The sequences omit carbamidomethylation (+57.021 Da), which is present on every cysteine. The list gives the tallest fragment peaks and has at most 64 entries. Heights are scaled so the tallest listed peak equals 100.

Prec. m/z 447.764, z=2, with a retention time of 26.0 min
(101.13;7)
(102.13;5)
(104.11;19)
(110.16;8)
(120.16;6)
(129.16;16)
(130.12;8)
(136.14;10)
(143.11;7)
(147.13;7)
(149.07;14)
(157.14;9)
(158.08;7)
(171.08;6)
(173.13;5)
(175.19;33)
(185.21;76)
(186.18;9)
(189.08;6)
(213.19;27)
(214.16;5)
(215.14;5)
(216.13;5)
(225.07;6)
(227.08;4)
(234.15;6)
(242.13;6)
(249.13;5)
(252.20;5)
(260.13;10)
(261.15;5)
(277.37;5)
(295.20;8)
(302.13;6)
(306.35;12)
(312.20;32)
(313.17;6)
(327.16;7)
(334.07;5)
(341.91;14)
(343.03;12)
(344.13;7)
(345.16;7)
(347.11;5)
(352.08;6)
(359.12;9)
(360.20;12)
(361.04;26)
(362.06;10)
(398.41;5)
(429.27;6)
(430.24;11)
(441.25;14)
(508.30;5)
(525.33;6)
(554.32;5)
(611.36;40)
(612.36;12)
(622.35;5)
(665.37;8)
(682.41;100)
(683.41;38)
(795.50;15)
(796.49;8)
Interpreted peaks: y1 +R 175.19 | y2 +H 312.20 | y3 +E 441.25 | y4 +I 554.32 | y5 +G 611.36 | y5^2 306.35 | y6 +A 682.41 | y6^2 341.91 | y7 +L 795.50 | b2 +VL 213.19 | y1-H2O 157.14 | y2-NH3 295.20 | y6-NH3 665.37 | a2 185.21 | immonium H 110.16 | y5 13C 612.36 | y6 13C 683.41 | y7 13C 796.49
Top hit: VLAGIEHR (99%)
Mods: none
Elemental formula: C39H67N13O11
Calculated monoisotopic mass: 893.5083 Da
Bonds covered: 7 of 7
Neutral mass: 893.513 Da

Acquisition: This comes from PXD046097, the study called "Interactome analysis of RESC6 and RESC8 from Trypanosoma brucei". The sample was taken from Trypanosoma brucei. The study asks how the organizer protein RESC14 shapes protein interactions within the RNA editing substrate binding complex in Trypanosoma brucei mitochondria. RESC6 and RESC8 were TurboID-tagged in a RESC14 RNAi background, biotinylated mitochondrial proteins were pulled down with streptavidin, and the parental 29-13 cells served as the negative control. Digestion protease: trypsin. Instrument: Orbitrap Fusion Lumos; fragmentation: HCD. Expect fragment mass errors of up to 0.5 m/z.